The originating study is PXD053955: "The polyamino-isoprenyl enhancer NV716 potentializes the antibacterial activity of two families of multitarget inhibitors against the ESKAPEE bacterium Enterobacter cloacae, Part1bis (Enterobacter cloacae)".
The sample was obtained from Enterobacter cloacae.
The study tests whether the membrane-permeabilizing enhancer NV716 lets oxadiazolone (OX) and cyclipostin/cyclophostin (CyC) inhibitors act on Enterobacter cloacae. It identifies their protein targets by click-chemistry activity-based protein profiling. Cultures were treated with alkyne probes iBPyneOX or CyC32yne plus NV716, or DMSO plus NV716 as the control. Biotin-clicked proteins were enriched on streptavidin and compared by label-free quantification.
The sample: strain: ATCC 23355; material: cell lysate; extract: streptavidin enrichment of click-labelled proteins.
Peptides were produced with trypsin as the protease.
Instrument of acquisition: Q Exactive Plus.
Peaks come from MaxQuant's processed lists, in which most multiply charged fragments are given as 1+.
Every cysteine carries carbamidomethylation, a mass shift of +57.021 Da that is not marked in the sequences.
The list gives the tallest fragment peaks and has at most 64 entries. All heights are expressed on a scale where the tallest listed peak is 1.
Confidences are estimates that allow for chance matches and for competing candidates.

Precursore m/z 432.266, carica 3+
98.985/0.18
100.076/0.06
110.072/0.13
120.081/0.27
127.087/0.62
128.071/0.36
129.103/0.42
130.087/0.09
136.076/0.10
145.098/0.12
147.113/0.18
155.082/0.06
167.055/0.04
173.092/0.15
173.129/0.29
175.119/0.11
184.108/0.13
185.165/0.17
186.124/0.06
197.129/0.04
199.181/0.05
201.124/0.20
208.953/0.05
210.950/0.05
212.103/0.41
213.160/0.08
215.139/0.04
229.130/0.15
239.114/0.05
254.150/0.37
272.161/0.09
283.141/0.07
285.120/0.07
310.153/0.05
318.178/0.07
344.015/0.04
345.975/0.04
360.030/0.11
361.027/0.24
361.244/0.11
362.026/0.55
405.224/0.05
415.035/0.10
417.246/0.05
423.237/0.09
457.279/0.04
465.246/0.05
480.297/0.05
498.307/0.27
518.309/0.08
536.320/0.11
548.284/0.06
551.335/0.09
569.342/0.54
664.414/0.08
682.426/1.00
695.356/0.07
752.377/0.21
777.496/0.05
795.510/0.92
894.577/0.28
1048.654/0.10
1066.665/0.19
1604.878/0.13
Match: GK(carb)ATVILAHTIK
ID confidence: 0.90
Calculated mass: 1293.7769 Da; Explained intensity: 62%; Bond coverage: 8 of 11; Source protein: Pyruvate dehydrogenase E1 component (aceE, A0A330GE00); Residues: 382-393; Observed mass: 1293.776 Da; Stretches of unproven order: G1-K2, A3-T4, T10-I11
Assignments: 110.072: immonium H; 129.103: y1-H2O; 130.087: y1-NH3; 145.098: internal AT-CO; 147.113: y1; 155.082: internal AT-H2O; 173.092: internal AT; 173.129: internal TV-CO; 185.165: internal VI-CO; 197.129: internal TI-H2O; 201.124: internal TV; 212.103: b2-NH3; 213.160: internal VI; 215.139: internal TI; 229.130: b2; 239.114: internal HT; 254.150: internal ATV-H2O; 272.161: internal ATV; 283.141: b3-NH3; 310.153: internal AHT; 361.244: y3; 423.237: internal LAHT; 480.297: y4-H2O; 498.307: y4; 551.335: y5-H2O; 569.342: y5; 664.414: y6-H2O; 682.426: y6; 777.496: y7-H2O; 795.510: y7; 894.577: y8; 1048.654: y10-H2O; 1066.665: y10